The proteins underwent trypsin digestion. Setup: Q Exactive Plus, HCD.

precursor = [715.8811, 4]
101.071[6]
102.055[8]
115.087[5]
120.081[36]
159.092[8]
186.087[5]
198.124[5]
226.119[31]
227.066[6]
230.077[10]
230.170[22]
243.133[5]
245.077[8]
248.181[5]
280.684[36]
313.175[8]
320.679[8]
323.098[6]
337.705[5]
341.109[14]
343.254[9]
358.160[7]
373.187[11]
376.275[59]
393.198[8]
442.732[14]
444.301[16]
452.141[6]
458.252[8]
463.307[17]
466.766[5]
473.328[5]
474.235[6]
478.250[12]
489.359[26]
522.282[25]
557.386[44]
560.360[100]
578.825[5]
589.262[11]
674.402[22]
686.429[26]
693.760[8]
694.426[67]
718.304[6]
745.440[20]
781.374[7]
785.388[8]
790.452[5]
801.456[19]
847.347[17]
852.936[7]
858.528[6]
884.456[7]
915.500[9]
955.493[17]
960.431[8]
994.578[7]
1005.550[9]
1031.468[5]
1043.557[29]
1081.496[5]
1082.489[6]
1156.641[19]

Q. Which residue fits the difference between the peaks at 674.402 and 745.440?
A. Measured gap 71.038 versus residue mass 71.037: a match to alanine (A).

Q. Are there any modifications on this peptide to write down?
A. Yep: a TMT 6/10/11-plex tag on the N-terminus and a TMT 6/10/11-plex tag on K21.

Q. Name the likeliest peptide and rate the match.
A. [+229.1629]-TLIEDNQLPQFTDEEIANPSK[+229.1629]
Estimated confidence: 0.99

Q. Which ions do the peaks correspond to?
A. y1 at 376.28; y2 at 463.31; y3 at 560.36; y3^2 at 280.68; y4 at 674.40; y4^2 at 337.71; y5 at 745.44; y6 at 858.53; y13^2 at 852.94; b2 at 444.30; b3 at 557.39; b4 at 686.43; b5 at 801.46; b6 at 915.50; b7 at 1043.56; b8 at 1156.64; int. AN at 186.09; int. PQ-CO at 198.12; int. PQ at 226.12; int. ED-H2O at 227.07; int. DN at 230.08; int. IE at 243.13; int. ED at 245.08; int. IED at 358.16; int. PQF at 373.19; int. PQFT at 474.24; int. PQFTD at 589.26; int. PQFTDE at 718.30; Q immonium at 101.07; E immonium at 102.06; F immonium at 120.08; intact tag at 230.17

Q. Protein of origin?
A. DUF6844 domain-containing protein (E8L03_15725, A0ABX6NI89), residues 248 to 268 (not unique: other genes encoding it, 1).

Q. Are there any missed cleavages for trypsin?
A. It has none.